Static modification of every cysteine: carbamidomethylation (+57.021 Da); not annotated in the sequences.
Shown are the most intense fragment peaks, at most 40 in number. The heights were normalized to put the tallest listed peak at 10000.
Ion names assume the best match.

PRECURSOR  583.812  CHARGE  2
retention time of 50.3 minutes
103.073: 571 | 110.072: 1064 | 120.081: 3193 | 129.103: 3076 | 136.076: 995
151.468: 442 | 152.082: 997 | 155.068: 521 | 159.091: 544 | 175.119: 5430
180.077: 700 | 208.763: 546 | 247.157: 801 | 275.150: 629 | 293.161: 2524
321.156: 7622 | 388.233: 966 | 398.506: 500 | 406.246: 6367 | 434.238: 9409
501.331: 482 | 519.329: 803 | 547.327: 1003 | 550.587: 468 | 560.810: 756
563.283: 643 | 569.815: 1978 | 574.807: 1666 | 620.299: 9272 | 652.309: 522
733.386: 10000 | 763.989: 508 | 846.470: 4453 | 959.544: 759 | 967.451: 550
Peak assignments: 120.081 immonium F, 175.119 y1, 434.238 y4, 519.329 a5, 547.327 b5, 563.283 y5, 574.807 parent-18^2, 620.299 y6, 733.386 b7
Call: FLKTGGETASR 80%; alternatively something unlisted 20%
Precursor neutral mass: 1165.609 Da

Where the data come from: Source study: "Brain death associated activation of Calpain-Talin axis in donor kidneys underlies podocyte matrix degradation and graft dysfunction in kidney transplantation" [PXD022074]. The sample originates from Homo sapiens. The sample: run type: fraction series; material: kidney cortex biopsy, pooled; fraction: gel slice 17. Enzyme: trypsin. Mass spectrometer used: Q Exactive HF.